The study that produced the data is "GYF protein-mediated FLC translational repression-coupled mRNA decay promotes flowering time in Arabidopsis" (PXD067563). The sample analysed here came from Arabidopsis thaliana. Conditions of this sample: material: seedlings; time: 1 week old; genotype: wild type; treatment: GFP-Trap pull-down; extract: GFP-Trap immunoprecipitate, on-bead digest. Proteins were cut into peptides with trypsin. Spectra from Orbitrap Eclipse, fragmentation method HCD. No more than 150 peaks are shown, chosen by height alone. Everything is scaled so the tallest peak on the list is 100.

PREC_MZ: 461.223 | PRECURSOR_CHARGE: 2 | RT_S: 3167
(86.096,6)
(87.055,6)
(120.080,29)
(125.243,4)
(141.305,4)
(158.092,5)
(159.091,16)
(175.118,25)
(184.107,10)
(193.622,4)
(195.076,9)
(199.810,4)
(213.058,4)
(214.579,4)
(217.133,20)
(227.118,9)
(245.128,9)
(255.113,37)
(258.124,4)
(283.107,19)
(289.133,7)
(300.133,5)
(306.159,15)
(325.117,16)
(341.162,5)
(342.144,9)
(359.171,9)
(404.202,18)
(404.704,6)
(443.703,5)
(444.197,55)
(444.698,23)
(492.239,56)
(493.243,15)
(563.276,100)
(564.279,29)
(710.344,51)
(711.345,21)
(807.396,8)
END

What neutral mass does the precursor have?
The expression (m/z − 1.00728) × 2 evaluates to 920.431 Da.

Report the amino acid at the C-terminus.
R, that is, arginine.

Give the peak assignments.
a1 = 87.055 | immonium F = 120.080 | y1-NH3 = 158.092 | immonium W = 159.091 | y1 = 175.118 | a2 = 184.107 | b2-NH3 = 195.076 | int. PF-CO = 217.133 | int. PF = 245.128 | int. AW = 258.124 | y2-NH3 = 289.133 | y2 = 306.159 | b3-H2O = 341.162 | b3-NH3 = 342.144 | b3 = 359.171 | y6²⁺ = 404.202 | y6²⁺ M+1 = 404.704 | y3 = 492.239 | y3 M+1 = 493.243 | y4 = 563.276 | y4 M+1 = 564.279 | y5 = 710.344 | y5 M+1 = 711.345 | y6 = 807.396

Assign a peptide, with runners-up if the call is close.
NPFAWMR, 99%

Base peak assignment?
m/z 563.276 represents y4, namely the last 4 residues (AWMR), charge 1+.

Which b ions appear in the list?
b3.

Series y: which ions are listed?
y1, y2, y3, y4, y5 and y6.